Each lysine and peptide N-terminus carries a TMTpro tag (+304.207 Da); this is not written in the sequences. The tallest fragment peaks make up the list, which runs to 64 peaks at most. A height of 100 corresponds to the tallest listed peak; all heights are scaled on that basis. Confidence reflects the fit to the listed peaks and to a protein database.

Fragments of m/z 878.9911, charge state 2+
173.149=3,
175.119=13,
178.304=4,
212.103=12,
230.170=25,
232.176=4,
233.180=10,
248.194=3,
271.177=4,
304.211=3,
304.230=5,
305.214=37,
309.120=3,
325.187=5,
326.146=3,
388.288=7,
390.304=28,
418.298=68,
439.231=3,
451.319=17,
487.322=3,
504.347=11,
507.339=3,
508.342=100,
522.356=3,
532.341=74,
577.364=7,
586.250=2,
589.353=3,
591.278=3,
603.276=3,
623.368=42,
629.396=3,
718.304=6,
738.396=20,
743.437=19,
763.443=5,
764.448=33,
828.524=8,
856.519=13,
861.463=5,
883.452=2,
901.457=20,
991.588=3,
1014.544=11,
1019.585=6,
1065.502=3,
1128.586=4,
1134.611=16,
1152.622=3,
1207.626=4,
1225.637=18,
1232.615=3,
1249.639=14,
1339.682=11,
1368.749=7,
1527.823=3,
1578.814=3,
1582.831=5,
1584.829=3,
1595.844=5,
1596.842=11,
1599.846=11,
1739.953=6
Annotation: 212.103 [NP internal], 305.214 [intact tag], 325.187 [PNL internal], 326.146 [NPN internal], 390.304 [a1+], 418.298 [b1+], 439.231 [NPNL internal], 451.319 [y1+], 504.347 [a2+], 508.342 [y2+], 532.341 [b2+], 603.276 [PNLYD internal], 623.368 [y3+], 629.396 [b3+], 718.304 [PNLYDN[+0.9840] internal], 738.396 [y4+], 743.437 [b4+], 828.524 [a5+], 856.519 [b5+], 883.452 [y5-H2O+], 901.457 [y5+], 991.588 [a6+], 1014.544 [y6+], 1019.585 [b6+], 1128.586 [y7+], 1134.611 [b7+], 1207.626 [y8-H2O+], 1225.637 [y8+], 1232.615 [b8-NH3+], 1249.639 [b8+], 1339.682 [y9+]
Peptide: LNPNLYDN[+0.9840]GK - confident
Mods: deamidation on N8 | Formula: C66[13C]14H127N15[15N]4O24 | Precursor mass error: +1.4 ppm | Intensity explained: 74% | Bonds covered: 9 of 9 | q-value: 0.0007 | Taxon: Mus musculus | Precursor neutral mass: 1755.968 Da | Residues whose order the peaks leave open: none

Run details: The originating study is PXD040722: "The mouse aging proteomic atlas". Sample source (organism): Mus musculus. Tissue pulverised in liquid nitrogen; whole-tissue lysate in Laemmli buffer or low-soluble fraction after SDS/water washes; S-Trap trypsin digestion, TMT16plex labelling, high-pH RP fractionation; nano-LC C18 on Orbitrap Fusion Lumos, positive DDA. The sample: strain: C57BL/6J; genotype: wild type; mixed in run: ages 6, 15, 24 and 30 months. Protease: trypsin. Run on Orbitrap Fusion Lumos.